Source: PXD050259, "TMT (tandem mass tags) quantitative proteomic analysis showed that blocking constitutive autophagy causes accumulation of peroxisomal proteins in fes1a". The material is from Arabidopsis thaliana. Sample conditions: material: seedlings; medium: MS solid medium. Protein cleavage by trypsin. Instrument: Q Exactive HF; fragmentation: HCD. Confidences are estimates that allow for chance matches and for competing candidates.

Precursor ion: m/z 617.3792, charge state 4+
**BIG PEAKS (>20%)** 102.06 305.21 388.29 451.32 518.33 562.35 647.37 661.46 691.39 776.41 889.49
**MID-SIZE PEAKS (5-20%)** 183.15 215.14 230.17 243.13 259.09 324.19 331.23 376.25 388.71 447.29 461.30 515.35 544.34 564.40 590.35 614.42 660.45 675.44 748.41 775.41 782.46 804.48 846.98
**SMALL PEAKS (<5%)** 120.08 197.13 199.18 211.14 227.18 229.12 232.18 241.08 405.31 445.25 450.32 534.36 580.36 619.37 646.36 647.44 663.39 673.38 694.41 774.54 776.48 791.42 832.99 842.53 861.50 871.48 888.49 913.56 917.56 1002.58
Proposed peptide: [TMTpro]-AAAEELLEK[TMTpro]EIPLK[TMTpro]
Conf.: 99%
Next best: none in contention
Modified residues: a TMTpro tag on the N-terminus, a TMTpro tag on K9 and a TMTpro tag on K14 | Calculated mass: 2465.4927 Da | Explained intensity: 78% | Backbone bonds with an ion: 12 of 13 | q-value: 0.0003 | Neutral mass: 2465.488 Da | Order not shown by the fragments: E8-K9
Peak identities: 776.41: b5; 661.46: y3; 451.32: y1; 562.35: internal EK[TMTpro]; 647.37: b4; 889.49: b6; 305.21: tag ion; 518.33: b3; 102.06: imm E; 691.39: internal EK[TMTpro]E; 564.40: y2; 447.29: b2; 675.44: internal LEK[TMTpro]; 804.48: internal LEK[TMTpro]E; 846.98: b10++; 376.25: b1; 331.23: y3++; 183.15: internal IP-CO; 243.13: internal EL; 215.14: internal EL-CO; 748.41: a5; 782.46: b9++; 544.34: internal EK[TMTpro]-H2O; 259.09: internal EE; 534.36: internal EK[TMTpro]-CO; 1002.58: b7; 241.08: internal EE-H2O; 199.18: internal LL-CO; 673.38: internal EK[TMTpro]E-H2O; 861.50: a6; 211.14: internal IP; 774.54: y4; 227.18: internal LL; 871.48: b6-H2O; 619.37: a4